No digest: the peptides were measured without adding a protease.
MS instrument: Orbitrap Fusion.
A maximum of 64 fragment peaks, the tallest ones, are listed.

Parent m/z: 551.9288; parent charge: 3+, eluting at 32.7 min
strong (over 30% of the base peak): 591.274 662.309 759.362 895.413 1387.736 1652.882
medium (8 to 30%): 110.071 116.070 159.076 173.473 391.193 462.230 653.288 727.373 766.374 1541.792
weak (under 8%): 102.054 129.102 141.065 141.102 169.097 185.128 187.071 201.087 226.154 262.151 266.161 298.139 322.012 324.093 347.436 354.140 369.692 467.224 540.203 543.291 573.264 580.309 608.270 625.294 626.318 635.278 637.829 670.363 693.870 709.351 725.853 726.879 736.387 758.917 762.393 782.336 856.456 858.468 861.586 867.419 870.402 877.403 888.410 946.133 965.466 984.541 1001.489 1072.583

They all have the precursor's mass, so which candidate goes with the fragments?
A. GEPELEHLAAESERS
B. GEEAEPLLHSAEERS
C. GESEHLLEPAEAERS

Choose C, GESEHLLEPAEAERS.

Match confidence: very strong
Peak assignments: imm(E) (102.054); imm(H) (110.071); int. PA-CO (141.102); a2 (159.076); int. PA (169.097); b2 (187.071); int. AE (201.087); y2 (262.151); int. EPA (298.139); int. SEH (354.140); y3 (391.193); y4 (462.230); int. SEHL (467.224); b5 (540.203); y5-H2O (573.264); y5 (591.274); a6 (625.294); y11^2+ (626.318); b6-H2O (635.278); b6 (653.288); y6 (662.309); y7 (759.362); b7 (766.374); a8 (867.419); y8-H2O (870.402); b8-H2O (877.403); y8 (888.410); b8 (895.413); y9 (1001.489)